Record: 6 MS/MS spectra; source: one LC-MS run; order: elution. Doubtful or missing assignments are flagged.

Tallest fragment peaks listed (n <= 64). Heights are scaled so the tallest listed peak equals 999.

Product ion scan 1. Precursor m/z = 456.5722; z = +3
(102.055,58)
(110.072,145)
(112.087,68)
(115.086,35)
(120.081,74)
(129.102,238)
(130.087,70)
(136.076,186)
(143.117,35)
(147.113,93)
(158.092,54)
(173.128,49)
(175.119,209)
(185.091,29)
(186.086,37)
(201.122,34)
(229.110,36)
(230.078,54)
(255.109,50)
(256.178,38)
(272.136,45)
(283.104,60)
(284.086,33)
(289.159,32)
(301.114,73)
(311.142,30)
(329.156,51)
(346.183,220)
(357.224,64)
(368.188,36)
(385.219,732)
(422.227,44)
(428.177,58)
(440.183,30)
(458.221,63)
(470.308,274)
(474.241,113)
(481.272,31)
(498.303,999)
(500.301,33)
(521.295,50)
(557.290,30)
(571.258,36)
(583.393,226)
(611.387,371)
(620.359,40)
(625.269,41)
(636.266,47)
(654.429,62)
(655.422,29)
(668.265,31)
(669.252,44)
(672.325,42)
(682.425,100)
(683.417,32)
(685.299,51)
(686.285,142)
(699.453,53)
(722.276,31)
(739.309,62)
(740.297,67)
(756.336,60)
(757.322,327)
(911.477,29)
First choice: RVEIIAN[Ammonia-loss]DQGNR 0.70
Marked peaks:
(102.055,58) E immonium
(110.072,145) unknown
(112.087,68) R-NH3 immonium
(115.086,35) unknown
(120.081,74) b2-NH3++
(129.102,238) unknown
(130.087,70) unknown
(136.076,186) unknown
(143.117,35) unknown
(147.113,93) unknown
(158.092,54) y1-NH3+
(173.128,49) unknown
(175.119,209) y1+
(185.091,29) unknown
(186.086,37) internal-QG
(201.122,34) unknown
(229.110,36) y4-NH3++
(230.078,54) unknown
(255.109,50) unknown
(256.178,38) b2+
(272.136,45) y2-NH3+
(283.104,60) unknown
(284.086,33) internal-AN[Ammonia-loss]D
(289.159,32) y2+
(301.114,73) internal-DQG
(311.142,30) unknown
(329.156,51) y3-NH3+
(346.183,220) y3+
(357.224,64) a3+
(368.188,36) b3-NH3+
(385.219,732) b3+
(422.227,44) unknown
(428.177,58) unknown
(440.183,30) unknown
(458.221,63) unknown
(470.308,274) a4+
(474.241,113) y4+
(481.272,31) b4-NH3+
(498.303,999) b4+
(500.301,33) unknown
(521.295,50) unknown
(557.290,30) unknown
(571.258,36) y5-H2O+
(583.393,226) a5+
(611.387,371) b5+
(620.359,40) unknown
(625.269,41) unknown
(636.266,47) unknown
(654.429,62) a6+
(655.422,29) unknown
(668.265,31) unknown
(669.252,44) y6-NH3+
(672.325,42) unknown
(682.425,100) b6+
(683.417,32) unknown
(685.299,51) unknown
(686.285,142) y6+
(699.453,53) unknown
(722.276,31) unknown
(739.309,62) y7-H2O+
(740.297,67) y7-NH3+
(756.336,60) unknown
(757.322,327) y7+
(911.477,29) unknown

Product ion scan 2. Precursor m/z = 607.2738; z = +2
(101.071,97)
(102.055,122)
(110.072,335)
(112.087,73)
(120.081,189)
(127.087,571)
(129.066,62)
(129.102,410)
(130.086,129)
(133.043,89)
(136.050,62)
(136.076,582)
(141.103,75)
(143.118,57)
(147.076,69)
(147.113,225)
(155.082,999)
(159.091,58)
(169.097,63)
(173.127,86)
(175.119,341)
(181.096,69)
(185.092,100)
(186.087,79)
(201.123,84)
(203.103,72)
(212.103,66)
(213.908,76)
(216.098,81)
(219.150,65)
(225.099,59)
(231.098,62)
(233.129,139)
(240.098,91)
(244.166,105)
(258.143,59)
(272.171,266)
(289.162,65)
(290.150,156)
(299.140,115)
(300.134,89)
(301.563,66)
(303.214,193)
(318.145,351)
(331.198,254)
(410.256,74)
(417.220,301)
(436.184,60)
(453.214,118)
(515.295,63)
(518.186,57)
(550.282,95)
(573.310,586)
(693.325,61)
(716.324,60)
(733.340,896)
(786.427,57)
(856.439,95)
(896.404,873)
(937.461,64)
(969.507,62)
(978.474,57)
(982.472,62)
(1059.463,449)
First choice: GPYYC[Carbamidomethyl]GVGANR 0.99
Marked peaks:
(101.071,97) internal-GA-CO
(102.055,122) unknown
(110.072,335) unknown
(112.087,73) R-NH3 immonium
(120.081,189) unknown
(127.087,571) a2+
(129.066,62) internal-GA
(129.102,410) unknown
(130.086,129) unknown
(133.043,89) C(cam) immonium
(136.050,62) unknown
(136.076,582) Y immonium
(141.103,75) unknown
(143.118,57) unknown
(147.076,69) unknown
(147.113,225) unknown
(155.082,999) b2+
(159.091,58) unknown
(169.097,63) unknown
(173.127,86) unknown
(175.119,341) y1+
(181.096,69) unknown
(185.092,100) unknown
(186.087,79) internal-AN
(201.123,84) unknown
(203.103,72) unknown
(212.103,66) unknown
(213.908,76) unknown
(216.098,81) unknown
(219.150,65) unknown
(225.099,59) unknown
(231.098,62) unknown
(233.129,139) unknown
(240.098,91) unknown
(244.166,105) unknown
(258.143,59) unknown
(272.171,266) unknown
(289.162,65) y2+
(290.150,156) a3+
(299.140,115) unknown
(300.134,89) b3-H2O+
(301.563,66) unknown
(303.214,193) unknown
(318.145,351) b3+
(331.198,254) unknown
(410.256,74) unknown
(417.220,301) y4+
(436.184,60) unknown
(453.214,118) unknown
(515.295,63) unknown
(518.186,57) unknown
(550.282,95) unknown
(573.310,586) y6+
(693.325,61) unknown
(716.324,60) unknown
(733.340,896) y7+
(786.427,57) unknown
(856.439,95) unknown
(896.404,873) y8+
(937.461,64) unknown
(969.507,62) unknown
(978.474,57) unknown
(982.472,62) unknown
(1059.463,449) y9+

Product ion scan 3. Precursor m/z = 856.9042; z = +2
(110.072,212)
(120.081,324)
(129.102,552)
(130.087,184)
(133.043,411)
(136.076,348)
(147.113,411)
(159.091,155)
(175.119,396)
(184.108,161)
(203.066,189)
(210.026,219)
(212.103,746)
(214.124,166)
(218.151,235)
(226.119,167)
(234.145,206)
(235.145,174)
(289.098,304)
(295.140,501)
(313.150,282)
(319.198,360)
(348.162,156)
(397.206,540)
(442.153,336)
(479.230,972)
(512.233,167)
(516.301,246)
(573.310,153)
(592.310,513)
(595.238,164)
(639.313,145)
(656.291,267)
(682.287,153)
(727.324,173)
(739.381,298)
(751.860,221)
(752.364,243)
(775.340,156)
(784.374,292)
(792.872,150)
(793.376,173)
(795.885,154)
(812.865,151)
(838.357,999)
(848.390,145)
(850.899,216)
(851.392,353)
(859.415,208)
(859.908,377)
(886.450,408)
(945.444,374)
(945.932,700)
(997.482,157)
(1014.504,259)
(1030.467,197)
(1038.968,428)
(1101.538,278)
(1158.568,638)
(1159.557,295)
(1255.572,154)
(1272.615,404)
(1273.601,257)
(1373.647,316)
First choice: AGPNTNGSQFFLC[Carbamidomethyl]TAK 0.50 / AGPNTNGSQFFIC[Carbamidomethyl]TAK 0.50
These differ only by I and L, which have the same mass.
Marked peaks (best match):
(110.072,212) unknown
(120.081,324) F immonium
(129.102,552) y1-H2O+
(130.087,184) y1-NH3+
(133.043,411) C(cam) immonium
(136.076,348) unknown
(147.113,411) y1+
(159.091,155) unknown
(175.119,396) unknown
(184.108,161) unknown
(203.066,189) unknown
(210.026,219) unknown
(212.103,746) unknown
(214.124,166) unknown
(218.151,235) y2+
(226.119,167) b3+
(234.145,206) unknown
(235.145,174) unknown
(289.098,304) unknown
(295.140,501) internal-PNT-H2O
(313.150,282) internal-PNT
(319.198,360) y3+
(348.162,156) unknown
(397.206,540) unknown
(442.153,336) unknown
(479.230,972) y4+
(512.233,167) unknown
(516.301,246) unknown
(573.310,153) unknown
(592.310,513) y5+
(595.238,164) b7-NH3+
(639.313,145) unknown
(656.291,267) unknown
(682.287,153) b8-NH3+
(727.324,173) unknown
(739.381,298) y6+
(751.860,221) unknown
(752.364,243) unknown
(775.340,156) unknown
(784.374,292) y14-NH3++
(792.872,150) y14++
(793.376,173) y14++ 13C
(795.885,154) unknown
(812.865,151) y15-NH3++
(838.357,999) unknown
(848.390,145) prec-NH3++
(850.899,216) unknown
(851.392,353) unknown
(859.415,208) unknown
(859.908,377) unknown
(886.450,408) y7+
(945.444,374) unknown
(945.932,700) unknown
(997.482,157) y8-NH3+
(1014.504,259) y8+
(1030.467,197) unknown
(1038.968,428) unknown
(1101.538,278) y9+
(1158.568,638) y10+
(1159.557,295) unknown
(1255.572,154) y11-NH3+
(1272.615,404) y11+
(1273.601,257) unknown
(1373.647,316) y12+

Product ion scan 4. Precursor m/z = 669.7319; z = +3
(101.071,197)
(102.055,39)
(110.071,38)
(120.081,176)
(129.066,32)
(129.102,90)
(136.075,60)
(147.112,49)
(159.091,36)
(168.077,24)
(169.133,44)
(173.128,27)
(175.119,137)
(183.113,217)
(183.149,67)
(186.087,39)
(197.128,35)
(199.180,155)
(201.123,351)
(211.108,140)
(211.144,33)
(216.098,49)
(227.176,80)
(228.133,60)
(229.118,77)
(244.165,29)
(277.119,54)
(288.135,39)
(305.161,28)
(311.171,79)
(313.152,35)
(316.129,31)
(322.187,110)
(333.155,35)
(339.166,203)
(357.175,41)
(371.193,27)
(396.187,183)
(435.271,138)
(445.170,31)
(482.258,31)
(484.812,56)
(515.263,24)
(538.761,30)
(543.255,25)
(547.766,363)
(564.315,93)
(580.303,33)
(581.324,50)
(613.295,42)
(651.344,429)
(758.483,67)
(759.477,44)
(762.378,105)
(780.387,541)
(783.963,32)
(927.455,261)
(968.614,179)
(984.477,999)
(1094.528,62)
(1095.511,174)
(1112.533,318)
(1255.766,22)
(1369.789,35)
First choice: IITNPVNSTVPIAAEVLKK 0.70
Marked peaks:
(101.071,197) unknown
(102.055,39) E immonium
(110.071,38) unknown
(120.081,176) unknown
(129.066,32) unknown
(129.102,90) y1-H2O+
(136.075,60) unknown
(147.112,49) y1+
(159.091,36) unknown
(168.077,24) unknown
(169.133,44) unknown
(173.128,27) unknown
(175.119,137) unknown
(183.113,217) unknown
(183.149,67) unknown
(186.087,39) unknown
(197.128,35) unknown
(199.180,155) a2+
(201.123,351) unknown
(211.108,140) unknown
(211.144,33) unknown
(216.098,49) unknown
(227.176,80) b2+
(228.133,60) unknown
(229.118,77) unknown
(244.165,29) unknown
(277.119,54) unknown
(288.135,39) unknown
(305.161,28) unknown
(311.171,79) unknown
(313.152,35) unknown
(316.129,31) unknown
(322.187,110) unknown
(333.155,35) unknown
(339.166,203) unknown
(357.175,41) unknown
(371.193,27) unknown
(396.187,183) unknown
(435.271,138) unknown
(445.170,31) unknown
(482.258,31) unknown
(484.812,56) y9++
(515.263,24) unknown
(538.761,30) unknown
(543.255,25) unknown
(547.766,363) unknown
(564.315,93) unknown
(580.303,33) unknown
(581.324,50) unknown
(613.295,42) unknown
(651.344,429) unknown
(758.483,67) y7+
(759.477,44) unknown
(762.378,105) unknown
(780.387,541) unknown
(783.963,32) unknown
(927.455,261) unknown
(968.614,179) y9+
(984.477,999) unknown
(1094.528,62) unknown
(1095.511,174) unknown
(1112.533,318) unknown
(1255.766,22) y12+
(1369.789,35) unknown

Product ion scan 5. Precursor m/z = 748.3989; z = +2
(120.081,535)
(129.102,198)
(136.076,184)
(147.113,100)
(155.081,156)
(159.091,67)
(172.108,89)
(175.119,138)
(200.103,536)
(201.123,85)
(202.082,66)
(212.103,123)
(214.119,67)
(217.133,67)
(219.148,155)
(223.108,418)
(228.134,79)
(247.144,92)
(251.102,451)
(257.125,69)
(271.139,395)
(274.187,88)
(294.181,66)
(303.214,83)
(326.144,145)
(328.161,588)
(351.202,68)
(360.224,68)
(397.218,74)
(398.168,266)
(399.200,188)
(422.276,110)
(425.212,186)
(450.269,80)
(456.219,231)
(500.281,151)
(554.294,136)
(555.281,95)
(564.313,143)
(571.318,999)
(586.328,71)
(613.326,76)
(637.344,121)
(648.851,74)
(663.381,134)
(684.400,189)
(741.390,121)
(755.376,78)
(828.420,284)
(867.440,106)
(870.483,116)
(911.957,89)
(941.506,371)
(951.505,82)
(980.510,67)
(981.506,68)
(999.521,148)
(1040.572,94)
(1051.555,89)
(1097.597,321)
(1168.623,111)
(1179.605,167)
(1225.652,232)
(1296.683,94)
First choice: [Carbamyl]-GVAGAGVLSGFDKFK 0.90
Marked peaks:
(120.081,535) F immonium
(129.102,198) y1-H2O+
(136.076,184) unknown
(147.113,100) y1+
(155.081,156) unknown
(159.091,67) unknown
(172.108,89) a2+
(175.119,138) unknown
(200.103,536) b2+
(201.123,85) internal-LS
(202.082,66) unknown
(212.103,123) unknown
(214.119,67) unknown
(217.133,67) unknown
(219.148,155) unknown
(223.108,418) unknown
(228.134,79) internal-VAG
(247.144,92) unknown
(251.102,451) unknown
(257.125,69) internal-AGAG
(271.139,395) b3+
(274.187,88) unknown
(294.181,66) y2+
(303.214,83) unknown
(326.144,145) unknown
(328.161,588) b4+
(351.202,68) unknown
(360.224,68) unknown
(397.218,74) unknown
(398.168,266) unknown
(399.200,188) b5+
(422.276,110) y3+
(425.212,186) unknown
(450.269,80) unknown
(456.219,231) b6+
(500.281,151) unknown
(554.294,136) unknown
(555.281,95) b7+
(564.313,143) unknown
(571.318,999) unknown
(586.328,71) unknown
(613.326,76) y12++
(637.344,121) unknown
(648.851,74) y13++
(663.381,134) unknown
(684.400,189) unknown
(741.390,121) y6+
(755.376,78) unknown
(828.420,284) y7+
(867.440,106) unknown
(870.483,116) unknown
(911.957,89) unknown
(941.506,371) y8+
(951.505,82) unknown
(980.510,67) unknown
(981.506,68) unknown
(999.521,148) unknown
(1040.572,94) y9+
(1051.555,89) unknown
(1097.597,321) y10+
(1168.623,111) y11+
(1179.605,167) unknown
(1225.652,232) y12+
(1296.683,94) y13+

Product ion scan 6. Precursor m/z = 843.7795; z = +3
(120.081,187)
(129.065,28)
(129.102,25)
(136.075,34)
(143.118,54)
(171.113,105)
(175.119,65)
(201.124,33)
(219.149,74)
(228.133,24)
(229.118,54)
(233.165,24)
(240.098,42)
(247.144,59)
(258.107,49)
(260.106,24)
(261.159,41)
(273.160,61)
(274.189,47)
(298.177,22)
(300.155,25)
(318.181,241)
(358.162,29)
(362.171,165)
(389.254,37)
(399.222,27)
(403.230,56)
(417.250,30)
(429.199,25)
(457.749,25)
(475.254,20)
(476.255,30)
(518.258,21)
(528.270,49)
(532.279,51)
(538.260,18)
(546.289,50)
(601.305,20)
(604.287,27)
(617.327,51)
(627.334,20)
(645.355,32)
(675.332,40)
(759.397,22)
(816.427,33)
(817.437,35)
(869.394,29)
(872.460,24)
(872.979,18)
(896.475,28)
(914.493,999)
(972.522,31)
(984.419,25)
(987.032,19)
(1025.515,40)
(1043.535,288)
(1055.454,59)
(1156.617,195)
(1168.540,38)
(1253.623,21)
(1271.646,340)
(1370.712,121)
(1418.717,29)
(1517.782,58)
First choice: EQINATQIIVC[Carbamidomethyl]TPEKWDIITR at M+1 0.75
Marked peaks:
(120.081,187) unknown
(129.065,28) unknown
(129.102,25) unknown
(136.075,34) unknown
(143.118,54) unknown
(171.113,105) unknown
(175.119,65) y1+
(201.124,33) unknown
(219.149,74) unknown
(228.133,24) unknown
(229.118,54) unknown
(233.165,24) unknown
(240.098,42) b2-H2O+
(247.144,59) unknown
(258.107,49) b2+
(260.106,24) unknown
(261.159,41) unknown
(273.160,61) unknown
(274.189,47) unknown
(298.177,22) unknown
(300.155,25) unknown
(318.181,241) unknown
(358.162,29) unknown
(362.171,165) unknown
(389.254,37) y3+
(399.222,27) unknown
(403.230,56) unknown
(417.250,30) unknown
(429.199,25) unknown
(457.749,25) unknown
(475.254,20) unknown
(476.255,30) unknown
(518.258,21) unknown
(528.270,49) unknown
(532.279,51) unknown
(538.260,18) b5-H2O+
(546.289,50) unknown
(601.305,20) unknown
(604.287,27) unknown
(617.327,51) unknown
(627.334,20) unknown
(645.355,32) unknown
(675.332,40) unknown
(759.397,22) y12++
(816.427,33) unknown
(817.437,35) unknown
(869.394,29) unknown
(872.460,24) y14++
(872.979,18) unknown
(896.475,28) unknown
(914.493,999) y7-NH3+
(972.522,31) unknown
(984.419,25) unknown
(987.032,19) y16++
(1025.515,40) unknown
(1043.535,288) y8-NH3+
(1055.454,59) unknown
(1156.617,195) unknown
(1168.540,38) unknown
(1253.623,21) b11-NH3+
(1271.646,340) unknown
(1370.712,121) unknown
(1418.717,29) y11+
(1517.782,58) y12+

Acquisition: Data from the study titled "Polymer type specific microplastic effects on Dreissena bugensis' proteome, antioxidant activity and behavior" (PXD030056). The origin of the sample is Dreissena rostriformis bugensis. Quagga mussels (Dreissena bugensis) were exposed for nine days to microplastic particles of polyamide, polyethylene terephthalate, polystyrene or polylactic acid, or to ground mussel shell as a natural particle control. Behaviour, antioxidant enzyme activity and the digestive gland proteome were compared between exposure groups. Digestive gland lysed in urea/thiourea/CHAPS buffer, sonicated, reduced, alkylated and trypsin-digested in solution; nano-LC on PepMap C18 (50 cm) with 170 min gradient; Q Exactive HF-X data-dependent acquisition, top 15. The sample: material: digestive gland. Proteolytic enzyme: trypsin. Acquisition was done on Q Exactive HF-X.